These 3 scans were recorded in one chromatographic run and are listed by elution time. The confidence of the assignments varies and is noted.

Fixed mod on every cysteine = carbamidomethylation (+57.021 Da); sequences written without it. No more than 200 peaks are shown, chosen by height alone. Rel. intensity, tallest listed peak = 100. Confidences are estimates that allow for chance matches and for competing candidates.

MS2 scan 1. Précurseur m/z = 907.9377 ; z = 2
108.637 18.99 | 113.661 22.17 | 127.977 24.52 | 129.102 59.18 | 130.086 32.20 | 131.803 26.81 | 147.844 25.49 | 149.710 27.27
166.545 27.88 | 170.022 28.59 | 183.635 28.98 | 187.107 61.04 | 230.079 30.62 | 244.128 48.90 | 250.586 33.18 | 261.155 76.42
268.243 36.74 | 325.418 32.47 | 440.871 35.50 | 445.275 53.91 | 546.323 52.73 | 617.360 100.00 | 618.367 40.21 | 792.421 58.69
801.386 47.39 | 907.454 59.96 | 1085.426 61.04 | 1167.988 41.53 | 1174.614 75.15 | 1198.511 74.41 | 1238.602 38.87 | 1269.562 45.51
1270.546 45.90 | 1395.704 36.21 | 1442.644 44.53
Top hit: unknown

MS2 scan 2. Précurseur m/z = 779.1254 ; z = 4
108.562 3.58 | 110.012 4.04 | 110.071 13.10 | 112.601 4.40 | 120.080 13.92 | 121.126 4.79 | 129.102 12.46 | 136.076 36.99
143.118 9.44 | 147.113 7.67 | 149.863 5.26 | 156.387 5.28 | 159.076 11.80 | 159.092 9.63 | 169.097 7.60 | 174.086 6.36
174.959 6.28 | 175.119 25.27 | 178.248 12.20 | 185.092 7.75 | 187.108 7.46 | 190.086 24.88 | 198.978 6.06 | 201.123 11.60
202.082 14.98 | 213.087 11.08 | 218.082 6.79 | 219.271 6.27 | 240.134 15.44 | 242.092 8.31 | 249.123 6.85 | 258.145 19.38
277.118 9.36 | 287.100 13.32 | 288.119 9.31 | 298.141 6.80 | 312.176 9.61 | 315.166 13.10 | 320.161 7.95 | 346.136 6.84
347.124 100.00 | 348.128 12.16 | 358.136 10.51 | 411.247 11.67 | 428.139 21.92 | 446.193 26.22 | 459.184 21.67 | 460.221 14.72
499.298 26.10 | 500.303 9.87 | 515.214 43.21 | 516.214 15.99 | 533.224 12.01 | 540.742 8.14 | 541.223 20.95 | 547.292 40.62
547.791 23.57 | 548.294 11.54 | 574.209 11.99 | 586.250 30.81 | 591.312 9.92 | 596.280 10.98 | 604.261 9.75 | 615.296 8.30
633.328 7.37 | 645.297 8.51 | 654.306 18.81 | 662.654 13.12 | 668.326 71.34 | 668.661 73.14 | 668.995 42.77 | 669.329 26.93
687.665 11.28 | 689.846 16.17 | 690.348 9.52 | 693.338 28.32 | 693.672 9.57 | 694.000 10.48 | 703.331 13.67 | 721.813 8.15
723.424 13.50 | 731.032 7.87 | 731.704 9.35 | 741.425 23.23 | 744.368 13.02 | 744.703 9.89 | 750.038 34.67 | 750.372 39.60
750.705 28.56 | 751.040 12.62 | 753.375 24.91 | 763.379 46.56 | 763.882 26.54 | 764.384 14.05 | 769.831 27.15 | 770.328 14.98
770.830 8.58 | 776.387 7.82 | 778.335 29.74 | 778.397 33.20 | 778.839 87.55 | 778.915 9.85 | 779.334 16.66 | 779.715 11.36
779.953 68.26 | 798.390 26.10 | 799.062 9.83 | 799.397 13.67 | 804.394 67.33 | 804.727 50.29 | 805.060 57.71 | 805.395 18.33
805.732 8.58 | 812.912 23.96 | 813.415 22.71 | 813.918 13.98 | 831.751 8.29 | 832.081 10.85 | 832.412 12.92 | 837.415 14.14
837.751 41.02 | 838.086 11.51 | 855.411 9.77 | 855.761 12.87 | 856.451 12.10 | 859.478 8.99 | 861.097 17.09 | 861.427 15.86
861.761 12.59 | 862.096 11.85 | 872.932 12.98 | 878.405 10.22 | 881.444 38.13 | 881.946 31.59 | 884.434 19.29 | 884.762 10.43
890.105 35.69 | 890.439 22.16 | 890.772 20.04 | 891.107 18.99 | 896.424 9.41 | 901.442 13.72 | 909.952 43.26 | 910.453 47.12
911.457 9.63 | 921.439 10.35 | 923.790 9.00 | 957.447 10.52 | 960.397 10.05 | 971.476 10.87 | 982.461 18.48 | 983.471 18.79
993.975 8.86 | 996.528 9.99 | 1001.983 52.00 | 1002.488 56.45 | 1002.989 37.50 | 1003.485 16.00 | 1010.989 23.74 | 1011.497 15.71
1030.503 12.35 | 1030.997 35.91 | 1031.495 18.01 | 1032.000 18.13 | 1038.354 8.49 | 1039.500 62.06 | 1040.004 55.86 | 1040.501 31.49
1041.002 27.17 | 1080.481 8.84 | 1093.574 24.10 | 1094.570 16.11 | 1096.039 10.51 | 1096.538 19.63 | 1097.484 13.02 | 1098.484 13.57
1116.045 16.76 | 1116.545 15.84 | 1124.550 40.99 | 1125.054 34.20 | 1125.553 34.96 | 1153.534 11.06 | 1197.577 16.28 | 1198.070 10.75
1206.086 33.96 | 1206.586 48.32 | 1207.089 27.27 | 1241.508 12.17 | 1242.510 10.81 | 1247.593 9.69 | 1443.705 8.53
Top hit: no peptide assigned

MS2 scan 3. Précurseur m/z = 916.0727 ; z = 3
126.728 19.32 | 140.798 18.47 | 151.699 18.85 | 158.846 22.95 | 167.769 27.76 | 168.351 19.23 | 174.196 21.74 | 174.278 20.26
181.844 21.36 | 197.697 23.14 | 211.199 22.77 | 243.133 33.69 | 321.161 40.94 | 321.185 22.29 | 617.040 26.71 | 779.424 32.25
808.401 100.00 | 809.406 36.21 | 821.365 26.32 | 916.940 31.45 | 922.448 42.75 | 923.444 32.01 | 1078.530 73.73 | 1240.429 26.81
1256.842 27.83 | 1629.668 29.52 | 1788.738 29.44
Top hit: unassigned

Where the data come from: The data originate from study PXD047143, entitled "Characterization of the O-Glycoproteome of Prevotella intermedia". Sample source (organism): Prevotella intermedia ATCC 25611 = DSM 20706. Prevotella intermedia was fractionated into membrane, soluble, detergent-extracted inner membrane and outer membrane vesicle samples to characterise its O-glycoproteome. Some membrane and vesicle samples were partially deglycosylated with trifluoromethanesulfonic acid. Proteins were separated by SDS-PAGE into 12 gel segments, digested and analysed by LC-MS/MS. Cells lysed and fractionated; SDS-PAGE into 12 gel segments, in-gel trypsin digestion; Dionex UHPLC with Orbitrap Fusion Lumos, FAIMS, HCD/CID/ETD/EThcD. Recorded for this sample: strain: ATCC 25611. Cleaved with trypsin. Spectrometer: Orbitrap Fusion Lumos.